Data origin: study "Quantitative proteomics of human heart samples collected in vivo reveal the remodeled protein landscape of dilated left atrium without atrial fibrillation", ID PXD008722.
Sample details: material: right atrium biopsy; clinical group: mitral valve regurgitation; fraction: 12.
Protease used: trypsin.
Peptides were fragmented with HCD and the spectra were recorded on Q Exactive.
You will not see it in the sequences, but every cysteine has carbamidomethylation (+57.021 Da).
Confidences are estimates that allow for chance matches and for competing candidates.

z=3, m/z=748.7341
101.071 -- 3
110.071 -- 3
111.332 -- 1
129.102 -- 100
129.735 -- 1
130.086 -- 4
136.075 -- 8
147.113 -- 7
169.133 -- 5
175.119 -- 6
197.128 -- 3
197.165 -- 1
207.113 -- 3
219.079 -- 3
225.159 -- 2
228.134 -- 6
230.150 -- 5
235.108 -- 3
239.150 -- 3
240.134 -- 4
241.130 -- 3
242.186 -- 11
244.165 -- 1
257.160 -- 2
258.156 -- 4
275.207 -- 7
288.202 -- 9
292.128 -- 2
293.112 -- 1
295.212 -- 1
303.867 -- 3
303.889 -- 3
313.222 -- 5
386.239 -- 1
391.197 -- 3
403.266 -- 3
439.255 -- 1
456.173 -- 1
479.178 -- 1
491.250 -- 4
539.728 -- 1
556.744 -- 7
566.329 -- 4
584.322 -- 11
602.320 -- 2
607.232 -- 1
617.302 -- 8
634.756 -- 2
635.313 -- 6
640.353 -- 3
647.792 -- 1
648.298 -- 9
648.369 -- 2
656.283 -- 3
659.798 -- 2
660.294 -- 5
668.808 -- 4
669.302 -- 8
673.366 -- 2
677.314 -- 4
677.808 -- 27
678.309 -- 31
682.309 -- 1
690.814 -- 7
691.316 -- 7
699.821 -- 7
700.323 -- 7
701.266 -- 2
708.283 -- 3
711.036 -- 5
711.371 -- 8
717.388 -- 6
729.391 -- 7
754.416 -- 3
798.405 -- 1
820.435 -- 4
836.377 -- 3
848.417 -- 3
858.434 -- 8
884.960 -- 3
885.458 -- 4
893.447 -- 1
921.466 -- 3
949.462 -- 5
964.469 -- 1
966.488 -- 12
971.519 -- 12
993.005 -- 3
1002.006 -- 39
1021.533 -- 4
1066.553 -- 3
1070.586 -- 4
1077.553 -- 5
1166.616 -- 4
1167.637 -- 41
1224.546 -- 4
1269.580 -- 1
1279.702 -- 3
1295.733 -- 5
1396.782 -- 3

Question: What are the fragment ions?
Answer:
147.11: y1 +K
275.21: y2 +K
403.27: y3 +Q
566.33: y4 +Y
729.39: y5 +Y
858.43: y6 +E
971.52: y7 +L
1070.59: y8 +V
1167.64: y9 +P
584.32: y9^2+
1295.73: y10 +K
648.37: y10^2+
1396.78: y11 +T
820.44: y13^2+ +DQ
884.96: y14^2+ +E
966.49: y15^2+ +Y
1002.01: y16^2+ +A
711.04: y17^3+ +K
242.19: b2 +LK
313.22: b3 +A
848.42: b7
949.46: b8 +T
1077.55: b9 +K
921.47: b15^2+
129.10: y1-18
130.09: y1-17
386.24: y3-17
754.42: y12-17^2+
993.01: y16-18^2+
225.16: b2-17
295.21: b3-18
439.26: internal-PVLE
456.17: internal-EYY
479.18: internal-AYED
602.32: internal-PVLEY
101.07: Q immonium
136.08: Y immonium
711.37: y17^3+ isotope
885.46: y14^2+ isotope

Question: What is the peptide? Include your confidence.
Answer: LKAYEDQTKPVLEYYQKK, probability 99%